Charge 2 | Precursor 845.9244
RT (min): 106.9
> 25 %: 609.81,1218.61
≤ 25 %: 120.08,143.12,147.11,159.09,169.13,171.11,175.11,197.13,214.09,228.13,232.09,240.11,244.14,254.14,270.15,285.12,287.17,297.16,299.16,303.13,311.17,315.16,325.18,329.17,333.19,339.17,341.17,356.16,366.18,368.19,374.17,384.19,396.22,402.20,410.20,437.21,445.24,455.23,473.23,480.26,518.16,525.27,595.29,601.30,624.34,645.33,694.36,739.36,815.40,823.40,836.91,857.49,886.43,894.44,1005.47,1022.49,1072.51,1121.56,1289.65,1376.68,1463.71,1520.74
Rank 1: AVGSSAPVQAEVDFWK - firm
Modifications: none
Calculated mass: 1689.8362 Da
Precursor mass error: -1.2 ppm
Intensity explained: 75%
Backbone bonds with an ion: 14 of 15
Protein: Serine protease K12H4.7 (HPBE_LOCUS12226, A0A3P8CTT8)
Observed mass: 1689.834 Da
Explained peaks: immonium F = 120.08 | a_2 = 143.12 | y_1 = 147.11 | internal PV-CO = 169.13 | b_2 = 171.11 | internal PV = 197.13 | internal GSS = 232.09 | a_4 = 287.17 | b_4-H2O = 297.16 | internal GSSA = 303.13 | b_4 = 315.16 | internal PVQ = 325.18 | y_2 = 333.19 | b_5-H2O = 384.19 | internal APVQ = 396.22 | b_5 = 402.20 | a_6 = 445.24 | b_6-H2O = 455.23 | b_6 = 473.23 | y_3 = 480.26 | internal PVQAE = 525.27 | y_4 = 595.29 | y_10-NH3^2 = 601.30 | y_10^2 = 609.81 | internal PVQAEV = 624.34 | y_11^2 = 645.33 | y_5 = 694.36 | y_6 = 823.40 | precursor-H2O^2 = 836.91 | y_7 = 894.44 | y_8-NH3 = 1005.47 | y_8 = 1022.49 | y_9 = 1121.56 | y_10 = 1218.61 | y_11 = 1289.65 | y_12 = 1376.68 | y_13 = 1463.71 | y_14 = 1520.74

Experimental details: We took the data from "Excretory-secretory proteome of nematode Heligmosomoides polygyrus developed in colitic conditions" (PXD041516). The sample originates from Heligmosomoides polygyrus bakeri. Recorded for this sample: material: excretory-secretory products; time: L4 stage (6 days post infection). The digest was prepared with trypsin. Mass spectrometer used: LTQ Orbitrap Elite.